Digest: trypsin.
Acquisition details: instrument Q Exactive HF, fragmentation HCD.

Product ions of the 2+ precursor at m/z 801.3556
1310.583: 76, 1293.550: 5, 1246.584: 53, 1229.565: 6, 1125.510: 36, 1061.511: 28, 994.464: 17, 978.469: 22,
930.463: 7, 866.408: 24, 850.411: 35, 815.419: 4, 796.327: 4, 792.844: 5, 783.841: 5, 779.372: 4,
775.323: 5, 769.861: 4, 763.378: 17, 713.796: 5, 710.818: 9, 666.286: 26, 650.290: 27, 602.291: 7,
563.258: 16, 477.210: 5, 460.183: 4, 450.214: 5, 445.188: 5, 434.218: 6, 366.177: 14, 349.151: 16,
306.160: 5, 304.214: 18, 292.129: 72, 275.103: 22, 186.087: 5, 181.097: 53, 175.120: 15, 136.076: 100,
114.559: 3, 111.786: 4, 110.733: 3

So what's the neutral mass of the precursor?
1600.697 Da, found by subtracting 1.00728 from the m/z and multiplying the difference by 2.

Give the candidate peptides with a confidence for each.
1. YQGQM[+15.9949]QSLSEQMR | 99%

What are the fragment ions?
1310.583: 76 y11, 1293.550: 5 y11-NH3, 1246.584: 53 y11-CH4SO, 1229.565: 6 none, 1125.510: 36 y9, 1061.511: 28 y9-CH4SO, 994.464: 17 none, 978.469: 22 y8,
930.463: 7 none, 866.408: 24 none, 850.411: 35 y7, 815.419: 4 none, 796.327: 4 none, 792.844: 5 precursor-NH3²⁺, 783.841: 5 none, 779.372: 4 none,
775.323: 5 none, 769.861: 4 none, 763.378: 17 y6, 713.796: 5 none, 710.818: 9 y12-H2O²⁺, 666.286: 26 none, 650.290: 27 y5, 602.291: 7 none,
563.258: 16 y4, 477.210: 5 b4, 460.183: 4 b4-NH3, 450.214: 5 none, 445.188: 5 none, 434.218: 6 y3, 366.177: 14 none, 349.151: 16 b3,
306.160: 5 y2, 304.214: 18 none, 292.129: 72 b2, 275.103: 22 b2-NH3, 186.087: 5 internal-QG, 181.097: 53 none, 175.120: 15 y1, 136.076: 100 Y immonium,
114.559: 3 none, 111.786: 4 none, 110.733: 3 none